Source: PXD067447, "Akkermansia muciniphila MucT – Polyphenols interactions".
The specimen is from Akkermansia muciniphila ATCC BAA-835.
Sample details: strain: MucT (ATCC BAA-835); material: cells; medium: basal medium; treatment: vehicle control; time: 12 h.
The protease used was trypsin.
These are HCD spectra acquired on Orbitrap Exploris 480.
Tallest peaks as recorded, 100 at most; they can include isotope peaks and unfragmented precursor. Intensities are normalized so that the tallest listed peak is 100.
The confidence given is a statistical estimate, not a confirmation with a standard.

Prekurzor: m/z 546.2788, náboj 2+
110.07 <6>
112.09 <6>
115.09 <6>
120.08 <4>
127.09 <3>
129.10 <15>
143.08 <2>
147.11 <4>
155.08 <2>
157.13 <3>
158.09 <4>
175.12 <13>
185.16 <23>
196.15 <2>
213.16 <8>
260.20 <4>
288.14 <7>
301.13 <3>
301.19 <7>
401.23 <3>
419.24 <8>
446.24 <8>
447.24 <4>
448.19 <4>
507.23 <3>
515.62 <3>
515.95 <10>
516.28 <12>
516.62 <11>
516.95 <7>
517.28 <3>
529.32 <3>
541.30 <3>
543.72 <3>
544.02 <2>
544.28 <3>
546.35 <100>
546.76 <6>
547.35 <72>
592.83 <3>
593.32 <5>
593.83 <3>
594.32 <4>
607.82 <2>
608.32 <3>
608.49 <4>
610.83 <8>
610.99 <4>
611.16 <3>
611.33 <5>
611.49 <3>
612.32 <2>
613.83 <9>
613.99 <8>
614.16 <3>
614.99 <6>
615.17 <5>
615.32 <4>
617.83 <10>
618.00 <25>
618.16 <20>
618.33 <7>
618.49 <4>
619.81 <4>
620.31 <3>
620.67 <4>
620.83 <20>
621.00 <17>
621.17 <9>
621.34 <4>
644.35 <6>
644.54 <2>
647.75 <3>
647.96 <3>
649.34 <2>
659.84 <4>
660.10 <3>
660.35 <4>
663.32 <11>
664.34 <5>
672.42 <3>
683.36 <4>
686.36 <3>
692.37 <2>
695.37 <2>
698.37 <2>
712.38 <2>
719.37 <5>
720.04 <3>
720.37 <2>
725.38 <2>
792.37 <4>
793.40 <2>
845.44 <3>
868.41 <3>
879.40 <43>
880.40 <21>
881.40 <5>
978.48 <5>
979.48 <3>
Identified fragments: y1 175.12 | y4 507.23 | y6 663.32 | y7 792.37 | y8 879.40 | y9 978.48 | b2 213.16 | y1-NH3 158.09 | a2 185.16 | immonium R-NH3 112.09 | y8 isotope 880.40 | y8 2nd isotope 881.40 | y9 isotope 979.48
Possible peptides:
1. IVSEGVNSMR, secure, 99%
Calculated mass: 1090.5441 Da; Precursor mass error: -1.0 ppm; Intensity explained: 19%; Source protein: FeS assembly ATPase SufC (Amuc_0487, B2UNV5); Protein's organism: Akkermansia muciniphila